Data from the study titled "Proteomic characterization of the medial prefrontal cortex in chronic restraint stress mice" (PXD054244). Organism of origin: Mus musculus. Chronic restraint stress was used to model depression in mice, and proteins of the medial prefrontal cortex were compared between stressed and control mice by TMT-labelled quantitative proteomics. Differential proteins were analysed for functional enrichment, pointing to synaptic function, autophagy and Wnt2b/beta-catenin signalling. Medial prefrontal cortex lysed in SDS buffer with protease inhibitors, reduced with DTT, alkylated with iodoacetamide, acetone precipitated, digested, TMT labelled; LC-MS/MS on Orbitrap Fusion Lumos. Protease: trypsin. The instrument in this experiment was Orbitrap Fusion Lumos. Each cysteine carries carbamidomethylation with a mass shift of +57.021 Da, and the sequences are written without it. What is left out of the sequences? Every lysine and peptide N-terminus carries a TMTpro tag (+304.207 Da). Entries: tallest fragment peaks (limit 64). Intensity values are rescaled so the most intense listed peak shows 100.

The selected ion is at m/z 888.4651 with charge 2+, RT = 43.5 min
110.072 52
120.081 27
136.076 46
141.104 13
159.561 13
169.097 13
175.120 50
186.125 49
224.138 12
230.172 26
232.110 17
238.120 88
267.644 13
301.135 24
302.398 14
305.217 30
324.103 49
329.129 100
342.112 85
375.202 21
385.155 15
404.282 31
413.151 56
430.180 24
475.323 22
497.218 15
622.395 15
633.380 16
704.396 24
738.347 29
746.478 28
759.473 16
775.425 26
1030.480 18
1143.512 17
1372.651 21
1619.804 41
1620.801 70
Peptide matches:
  VATGLYEAYEAER 0.99
PTMs: only the fixed ones; Elemental formula: C73[13C]7H123N17[15N]2O26; Theoretical neutral mass: 1774.9062 Da; Matched intensity: 23%; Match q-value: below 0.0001; Source protein: Coiled-coil domain-containing protein 177 (Ccdc177, Q3UHB8); Residues: 126-138; Protein's organism: Mus musculus; Precursor neutral mass: 1774.916 Da; Residues whose order the peaks leave open: T3-L5, Y6-E7, A8-E10, A11-E12
Marked peaks:
y_1: 175.120
y_3: 375.202
y_6: 738.347
y_12: 1372.651
b_1: 404.282
b_2: 475.323
b_5: 746.478
imm Y: 136.076
whole tag: 305.217